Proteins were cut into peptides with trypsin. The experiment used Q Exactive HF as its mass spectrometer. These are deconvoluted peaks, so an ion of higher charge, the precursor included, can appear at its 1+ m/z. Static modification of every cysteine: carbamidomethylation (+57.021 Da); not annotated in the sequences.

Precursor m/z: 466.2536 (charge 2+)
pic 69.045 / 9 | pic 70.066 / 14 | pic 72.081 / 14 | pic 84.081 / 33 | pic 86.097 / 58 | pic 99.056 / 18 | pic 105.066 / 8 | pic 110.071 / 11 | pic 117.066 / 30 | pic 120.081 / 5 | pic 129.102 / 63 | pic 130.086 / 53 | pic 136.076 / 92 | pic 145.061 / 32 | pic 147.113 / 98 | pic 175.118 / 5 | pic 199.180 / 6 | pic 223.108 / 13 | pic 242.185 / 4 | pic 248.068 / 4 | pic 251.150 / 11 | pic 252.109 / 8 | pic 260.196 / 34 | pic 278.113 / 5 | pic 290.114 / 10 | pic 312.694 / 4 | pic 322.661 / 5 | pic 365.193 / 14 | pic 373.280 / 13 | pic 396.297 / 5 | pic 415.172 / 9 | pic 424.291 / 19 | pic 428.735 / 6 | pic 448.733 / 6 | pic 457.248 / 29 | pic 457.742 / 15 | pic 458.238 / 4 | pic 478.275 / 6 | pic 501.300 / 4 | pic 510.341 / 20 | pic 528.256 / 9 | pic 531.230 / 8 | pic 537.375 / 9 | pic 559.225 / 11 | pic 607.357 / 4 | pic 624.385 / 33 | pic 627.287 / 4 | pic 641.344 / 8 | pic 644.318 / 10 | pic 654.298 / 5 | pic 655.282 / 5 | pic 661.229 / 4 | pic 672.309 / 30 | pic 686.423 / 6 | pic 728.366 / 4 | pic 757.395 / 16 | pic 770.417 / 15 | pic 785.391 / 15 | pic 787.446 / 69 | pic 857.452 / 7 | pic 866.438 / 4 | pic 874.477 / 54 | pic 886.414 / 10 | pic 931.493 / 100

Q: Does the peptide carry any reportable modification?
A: The answer is no.

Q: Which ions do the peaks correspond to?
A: 147.113 [y1] | 260.196 [y2] | 373.280 [y3] | 510.341 [y4] | 624.385 [y5] | 312.694 [y5++] | 787.446 [y6] | 874.477 [y7] | 145.061 [b2] | 559.225 [b5] | 672.309 [b6] | 785.391 [b7] | 129.102 [y1-H2O] | 130.086 [y1-NH3] | 242.185 [y2-H2O] | 607.357 [y5-NH3] | 770.417 [y6-NH3] | 857.452 [y7-NH3] | 428.735 [y7-H2O++] | 290.114 [b3-H2O] | 654.298 [b6-H2O] | 655.282 [b6-NH3] | 117.066 [a2] | 531.230 [a5] | 644.318 [a6] | 757.395 [a7] | 457.248 [precursor-H2O++] | 457.742 [precursor-NH3++] | 931.493 [precursor] | 251.150 [int(HL)] | 252.109 [int(NH)] | 278.113 [int(YN)] | 365.193 [int(NHL)] | 415.172 [int(YNH)] | 478.275 [int(NHLI)] | 528.256 [int(YNHL)] | 84.081 [immonium K-NH3] | 86.097 [immonium L/I] | 110.071 [immonium H] | 136.076 [immonium Y]

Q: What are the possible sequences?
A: GSYNHLIK
Est. probability: 99%
Alternative assignments: none in contention

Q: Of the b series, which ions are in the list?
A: b2, b5, b6 and b7.

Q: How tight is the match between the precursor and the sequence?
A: theoretical_mz=466.2534; error=+0.4 ppm.